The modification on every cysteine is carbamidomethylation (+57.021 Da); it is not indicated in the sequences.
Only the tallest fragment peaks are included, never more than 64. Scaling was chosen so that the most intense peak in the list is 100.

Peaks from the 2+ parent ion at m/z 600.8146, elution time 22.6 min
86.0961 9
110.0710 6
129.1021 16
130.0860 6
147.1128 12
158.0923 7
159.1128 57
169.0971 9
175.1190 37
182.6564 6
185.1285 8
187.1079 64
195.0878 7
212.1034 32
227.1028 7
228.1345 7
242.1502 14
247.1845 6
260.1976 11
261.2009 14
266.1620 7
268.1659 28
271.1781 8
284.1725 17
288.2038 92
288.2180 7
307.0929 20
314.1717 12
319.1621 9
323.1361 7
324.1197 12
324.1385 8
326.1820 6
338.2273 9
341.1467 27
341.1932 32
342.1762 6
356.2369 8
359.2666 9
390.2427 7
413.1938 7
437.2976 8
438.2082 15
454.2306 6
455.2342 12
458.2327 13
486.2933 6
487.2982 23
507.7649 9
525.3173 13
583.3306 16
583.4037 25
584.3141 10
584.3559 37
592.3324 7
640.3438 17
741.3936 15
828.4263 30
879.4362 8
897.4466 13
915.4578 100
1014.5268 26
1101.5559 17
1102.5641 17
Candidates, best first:
1. VSVSSTDAIGHK 99%
Calculated monoisotopic mass: 1199.6146 Da
Explained intensity: 50%
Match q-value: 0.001
Measured neutral mass: 1199.615 Da
Termini: one end was not made by the enzyme
Residues whose order the peaks leave open: A8-I9
Marked peaks: 915.4578 -> y9, 187.1079 -> b2, 159.1128 -> a2, 341.1932 -> y3, 828.4263 -> y8, 268.1659 -> b3-H2O, 1014.5268 -> y10, 1102.5641 -> y11 isotope, 1101.5559 -> y11, 640.3438 -> y6, 284.1725 -> y2, 129.1021 -> y1-H2O, 741.3936 -> y7, 242.1502 -> AIG internal, 897.4466 -> y9-H2O, 525.3173 -> y5, 458.2327 -> y9++, 147.1128 -> y1, 169.0971 -> b2-H2O, 507.7649 -> y10++, 86.0961 -> Imm-L/I, 185.1285 -> AI internal, 266.1620 -> y2-H2O, 195.0878 -> GH internal, 130.0860 -> y1-NH3, 110.0710 -> Imm-H

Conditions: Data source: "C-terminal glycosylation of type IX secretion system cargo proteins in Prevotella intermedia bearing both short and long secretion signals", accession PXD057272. Source species: Prevotella intermedia ATCC 25611 = DSM 20706. The sample: strain: ATCC 25611; medium: brain-heart infusion and tryptic soy broth with hemin, vitamin K and cysteine; time: 24 h growth. Digestion protease: trypsin. Acquisition was done on Orbitrap Fusion Lumos.